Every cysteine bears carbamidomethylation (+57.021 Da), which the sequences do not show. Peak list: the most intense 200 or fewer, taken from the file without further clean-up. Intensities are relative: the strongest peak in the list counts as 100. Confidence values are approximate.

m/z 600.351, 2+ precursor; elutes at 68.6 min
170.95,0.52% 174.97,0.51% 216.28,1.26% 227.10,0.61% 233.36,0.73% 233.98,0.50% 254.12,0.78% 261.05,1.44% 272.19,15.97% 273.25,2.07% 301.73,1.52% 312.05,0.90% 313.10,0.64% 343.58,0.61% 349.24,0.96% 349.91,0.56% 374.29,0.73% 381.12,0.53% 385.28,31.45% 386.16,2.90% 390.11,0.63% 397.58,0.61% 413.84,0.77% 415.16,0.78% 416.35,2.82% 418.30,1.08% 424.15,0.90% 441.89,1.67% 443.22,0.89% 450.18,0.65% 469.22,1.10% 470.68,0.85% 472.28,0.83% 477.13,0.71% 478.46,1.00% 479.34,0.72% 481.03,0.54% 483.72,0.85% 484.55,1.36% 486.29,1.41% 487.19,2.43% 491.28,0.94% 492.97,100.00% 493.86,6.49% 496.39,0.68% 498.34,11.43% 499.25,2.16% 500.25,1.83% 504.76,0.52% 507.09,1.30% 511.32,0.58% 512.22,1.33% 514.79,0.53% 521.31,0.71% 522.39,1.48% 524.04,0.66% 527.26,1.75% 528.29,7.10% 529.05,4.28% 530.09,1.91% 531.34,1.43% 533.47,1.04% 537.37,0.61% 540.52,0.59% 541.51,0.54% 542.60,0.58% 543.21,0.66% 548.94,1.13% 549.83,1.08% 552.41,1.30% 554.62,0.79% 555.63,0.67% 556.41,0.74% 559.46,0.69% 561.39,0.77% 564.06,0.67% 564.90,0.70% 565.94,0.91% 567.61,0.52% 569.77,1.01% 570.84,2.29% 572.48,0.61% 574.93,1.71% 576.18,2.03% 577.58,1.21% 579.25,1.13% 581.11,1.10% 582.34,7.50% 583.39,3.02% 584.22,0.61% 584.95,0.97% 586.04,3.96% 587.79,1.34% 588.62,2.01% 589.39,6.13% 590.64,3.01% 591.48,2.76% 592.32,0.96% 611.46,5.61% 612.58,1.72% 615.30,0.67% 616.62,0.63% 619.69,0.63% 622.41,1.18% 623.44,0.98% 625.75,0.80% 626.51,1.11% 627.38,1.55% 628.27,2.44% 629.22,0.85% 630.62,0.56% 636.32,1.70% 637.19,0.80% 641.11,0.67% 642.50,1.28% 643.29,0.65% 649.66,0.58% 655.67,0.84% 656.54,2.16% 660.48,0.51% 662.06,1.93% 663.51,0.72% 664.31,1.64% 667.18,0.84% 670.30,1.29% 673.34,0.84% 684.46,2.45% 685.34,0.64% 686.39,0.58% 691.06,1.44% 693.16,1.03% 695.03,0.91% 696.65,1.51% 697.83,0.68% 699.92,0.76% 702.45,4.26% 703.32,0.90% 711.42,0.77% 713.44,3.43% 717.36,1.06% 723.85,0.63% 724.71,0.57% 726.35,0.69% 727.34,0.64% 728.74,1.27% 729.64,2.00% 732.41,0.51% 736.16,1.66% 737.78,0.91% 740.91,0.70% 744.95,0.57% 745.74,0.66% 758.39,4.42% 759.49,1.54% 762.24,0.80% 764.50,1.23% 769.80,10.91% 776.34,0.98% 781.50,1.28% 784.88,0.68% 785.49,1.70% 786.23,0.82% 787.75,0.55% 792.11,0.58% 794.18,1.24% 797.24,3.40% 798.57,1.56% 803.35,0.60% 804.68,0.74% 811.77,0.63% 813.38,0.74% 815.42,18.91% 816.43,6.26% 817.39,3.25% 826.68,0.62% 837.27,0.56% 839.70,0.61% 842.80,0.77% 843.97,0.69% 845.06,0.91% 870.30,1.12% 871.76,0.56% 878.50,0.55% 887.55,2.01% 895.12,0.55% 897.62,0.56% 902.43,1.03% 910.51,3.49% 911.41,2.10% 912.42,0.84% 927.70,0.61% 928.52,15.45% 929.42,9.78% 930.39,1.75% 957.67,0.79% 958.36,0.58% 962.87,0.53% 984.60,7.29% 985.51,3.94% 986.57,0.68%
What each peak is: 272.19 is y2+ +PR, 385.28 is y3+ +L, 498.34 is y4+ +L, 611.46 is y5+ +L, 887.55 is y7+ +EF, 984.60 is y8+ +P, 492.97 is y8++, 528.29 is y9++ +A, 589.39 is b6+, 702.45 is b7+ +L, 815.42 is b8+ +L, 928.52 is b9+ +L, 684.46 is b7-H2O+, 910.51 is b9-H2O+, 386.16 is y3+ M+1, 499.25 is y4+ M+1, 612.58 is y5+ M+1, 685.34 is b7-H2O+ M+1, 703.32 is b7+ M+1, 816.43 is b8+ M+1, 911.41 is b9-H2O+ M+1, 929.42 is b9+ M+1, 985.51 is y8+ M+1
First choice: SGAPEFLLLPR
Est. probability: 99%
Modified residues: none; Elemental formula: C56H90N14O15; Monoisotopic mass: 1198.6710 Da; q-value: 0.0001; Measured neutral mass: 1198.687 Da

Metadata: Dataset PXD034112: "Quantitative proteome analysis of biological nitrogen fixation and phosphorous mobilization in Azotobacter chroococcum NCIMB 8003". Conditions of this sample: organism: Azotobacter chroococcum; strain: NCIMB 8003; material: cells. enzyme=trypsin. Instrument and fragmentation method: Orbitrap Fusion, CID. Fragment tolerance: 0.5 m/z.